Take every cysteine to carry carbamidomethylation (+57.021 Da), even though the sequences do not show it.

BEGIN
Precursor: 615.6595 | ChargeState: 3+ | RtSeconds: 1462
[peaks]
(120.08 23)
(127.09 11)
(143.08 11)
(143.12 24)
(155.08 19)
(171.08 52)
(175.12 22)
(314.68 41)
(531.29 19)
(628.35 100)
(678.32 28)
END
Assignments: y1 (175.12) | y5 (531.29) | y6 (628.35) | y6²⁺ (314.68) | a2 (143.12) | internal GP-CO (127.09) | internal P[Oxidation]G-CO (143.08) | internal GP (155.08) | internal P[Oxidation]G (171.08)
Candidates:
#1 GIP[Oxidation]GPP[Oxidation]GPP[Oxidation]GTAGLPGELGR (very low)
Neutral mass: 1843.957 Da

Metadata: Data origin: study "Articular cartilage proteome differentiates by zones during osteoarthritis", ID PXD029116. The material is from Homo sapiens. Proteomes of human articular cartilage were compared between superficial, middle and deep zones. Cartilage came from osteoarthritis patients and from normal donors. The design supports zone comparisons within the cartilage. Conditions of this sample: material: articular cartilage; extract: deep zone. Proteolysis: trypsin. Instrument for these spectra: Q Exactive.